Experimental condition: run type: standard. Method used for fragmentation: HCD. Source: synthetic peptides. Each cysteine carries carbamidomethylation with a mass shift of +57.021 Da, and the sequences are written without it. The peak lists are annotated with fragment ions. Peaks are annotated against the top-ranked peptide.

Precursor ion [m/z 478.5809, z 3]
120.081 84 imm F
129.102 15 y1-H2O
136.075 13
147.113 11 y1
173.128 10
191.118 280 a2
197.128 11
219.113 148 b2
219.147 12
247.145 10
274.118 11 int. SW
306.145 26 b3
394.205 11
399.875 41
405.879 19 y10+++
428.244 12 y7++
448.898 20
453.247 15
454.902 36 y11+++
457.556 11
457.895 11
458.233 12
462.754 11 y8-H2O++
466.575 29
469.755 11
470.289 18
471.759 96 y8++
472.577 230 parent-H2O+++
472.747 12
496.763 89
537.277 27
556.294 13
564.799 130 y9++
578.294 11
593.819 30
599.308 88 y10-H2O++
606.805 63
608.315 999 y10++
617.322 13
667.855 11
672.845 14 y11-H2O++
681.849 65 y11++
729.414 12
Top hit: AFSWSSNLTRHK
Assignment confidence: high, 99%
Modified residues: none; Chemical formula: C64H96N20O18; Calculated monoisotopic mass: 1432.7211 Da; Mass error: -0.2 ppm; Matched intensity: 81%; Neutral mass: 1432.721 Da; Order not fixed by the main ion series: S6-H11